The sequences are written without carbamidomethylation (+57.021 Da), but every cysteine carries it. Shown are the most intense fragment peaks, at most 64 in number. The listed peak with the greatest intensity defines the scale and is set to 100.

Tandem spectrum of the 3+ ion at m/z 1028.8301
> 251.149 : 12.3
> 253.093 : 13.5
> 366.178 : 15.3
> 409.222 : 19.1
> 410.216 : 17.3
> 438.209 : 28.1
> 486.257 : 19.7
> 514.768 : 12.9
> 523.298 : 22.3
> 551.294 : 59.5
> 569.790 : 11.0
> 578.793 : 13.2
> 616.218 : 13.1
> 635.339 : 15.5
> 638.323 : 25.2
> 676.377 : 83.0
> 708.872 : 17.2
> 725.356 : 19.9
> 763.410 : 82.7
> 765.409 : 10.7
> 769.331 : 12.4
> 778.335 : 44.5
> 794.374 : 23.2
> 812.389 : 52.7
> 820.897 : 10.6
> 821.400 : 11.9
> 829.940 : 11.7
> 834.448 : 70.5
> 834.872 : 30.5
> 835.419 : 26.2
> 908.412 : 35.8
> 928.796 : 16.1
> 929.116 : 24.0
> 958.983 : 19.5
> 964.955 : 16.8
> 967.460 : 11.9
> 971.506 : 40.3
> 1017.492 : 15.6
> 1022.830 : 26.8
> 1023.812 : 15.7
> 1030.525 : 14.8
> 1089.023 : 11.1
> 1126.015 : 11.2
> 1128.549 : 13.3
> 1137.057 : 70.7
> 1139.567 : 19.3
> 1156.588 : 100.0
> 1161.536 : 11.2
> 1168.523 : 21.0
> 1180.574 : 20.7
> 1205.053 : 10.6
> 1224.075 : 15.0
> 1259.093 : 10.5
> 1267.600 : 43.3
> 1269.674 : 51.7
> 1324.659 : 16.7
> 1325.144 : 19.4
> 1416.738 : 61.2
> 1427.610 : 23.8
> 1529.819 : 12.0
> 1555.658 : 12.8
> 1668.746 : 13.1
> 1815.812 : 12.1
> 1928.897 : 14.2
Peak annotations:
mz,ion
251.149,int(HL)
253.093,int(DH)
366.178,int(DHL)
409.222,y3
410.216,a4
438.209,b4
486.257,y9^2
514.768,y10^2
523.298,a5
551.294,b5
569.790,y11-H2O^2
578.793,y11^2
635.339,y12^2
638.323,b6
676.377,y6
708.872,y13^2
725.356,b7
763.410,y7
765.409,y14^2
769.331,b16-H2O^2
778.335,b16^2
794.374,b8-H2O
812.389,b8
834.448,y8
834.872,b17^2
908.412,b18^2
958.983,y18^2
964.955,b19^2
971.506,y9
1022.830,precursor-H2O^3
1126.015,b22^2
1128.549,y22-NH3^2
1137.057,y22^2
1139.567,y11-NH3
1156.588,y11
1161.536,b23^2
1168.523,b12
1180.574,y23^2
1205.053,b24^2
1224.075,y24^2
1259.093,y25-NH3^2
1267.600,y25^2
1269.674,y12
1416.738,y13
1427.610,b15
1529.819,y14
1555.658,b16
1668.746,b17
1815.812,b18
1928.897,b19
Best match: GKDHLSSSPGSDSGDQIFIQGHASPGIYAR
Match confidence: 99%
Modifications: none; Calculated monoisotopic mass: 3083.4697 Da; Intensity explained: 87%; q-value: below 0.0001; Protein's organism: Frankia alni; Observed mass: 3083.468 Da; Order not fixed by the main ion series: G1-H4, P9-D12, S13-D15, P25-I27, Y28-R30

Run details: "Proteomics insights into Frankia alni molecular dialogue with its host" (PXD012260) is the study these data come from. The sample under study is from Frankia alni ACN14a. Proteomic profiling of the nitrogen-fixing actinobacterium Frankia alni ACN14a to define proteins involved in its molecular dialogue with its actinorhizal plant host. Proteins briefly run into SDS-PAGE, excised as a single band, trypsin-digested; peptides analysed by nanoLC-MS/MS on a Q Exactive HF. Sample conditions: strain: ACN14a. The peptides come from proteins digested with trypsin.